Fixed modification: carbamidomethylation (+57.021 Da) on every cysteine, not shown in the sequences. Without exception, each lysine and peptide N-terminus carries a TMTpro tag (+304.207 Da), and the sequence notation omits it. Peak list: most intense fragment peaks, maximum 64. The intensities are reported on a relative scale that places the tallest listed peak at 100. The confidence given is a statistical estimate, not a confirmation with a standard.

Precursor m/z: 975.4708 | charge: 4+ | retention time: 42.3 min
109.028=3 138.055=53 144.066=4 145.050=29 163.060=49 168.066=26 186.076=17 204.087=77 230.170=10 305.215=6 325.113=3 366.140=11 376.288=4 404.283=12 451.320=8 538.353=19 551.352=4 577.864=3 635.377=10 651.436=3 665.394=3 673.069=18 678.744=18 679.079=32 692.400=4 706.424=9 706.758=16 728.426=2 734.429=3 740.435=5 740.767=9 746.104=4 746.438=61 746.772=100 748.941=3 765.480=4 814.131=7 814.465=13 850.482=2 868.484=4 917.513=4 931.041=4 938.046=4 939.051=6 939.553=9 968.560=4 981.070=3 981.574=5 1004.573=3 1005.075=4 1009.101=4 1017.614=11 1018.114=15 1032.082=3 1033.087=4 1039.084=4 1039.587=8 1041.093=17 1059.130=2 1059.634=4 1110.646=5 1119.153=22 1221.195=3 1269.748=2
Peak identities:
138.055: HexNAc fragment oxonium
144.066: HexNAc fragment oxonium
168.066: HexNAc-2H2O oxonium
186.076: HexNAc-H2O oxonium
204.087: HexNAc oxonium
305.215: intact tag
366.140: HexHexNAc oxonium
376.288: a1
404.283: b1
451.320: y1
538.353: y2
551.352: b2
577.864: b5++
635.377: b6++
651.436: y3
665.394: b3
678.744: Y0+++
679.079: Y0+++ iso1
692.400: b7++
740.435: b8-NH3++
746.438: Y1+++
746.772: Y1+++ iso1
748.941: b8++
765.480: y4
814.131: Y2+++
814.465: Y2+++ iso1
1017.614: Y0++
1018.114: Y0++ iso1
1119.153: Y1++
1269.748: b6
Proposed peptide: VFNGKDN(+1864.63)ISK [highly likely]
Formula: C143[13C]21H271N19[15N]6O80
Calculated mass: 3897.8433 Da
Precursor error: +2.8 ppm
Source protein: Platelet glycoprotein 4 (Cd36, Q08857)
Position in protein: 214-223
Organism: Mus musculus
Precursor neutral mass: 3897.854 Da
Stretches of unproven order: G4-K5

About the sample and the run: Sample origin: Mus musculus. Recorded for this sample: material: heart. Proteolysis was carried out with trypsin. Recorded with HCD fragmentation (instrument: Orbitrap Fusion Lumos).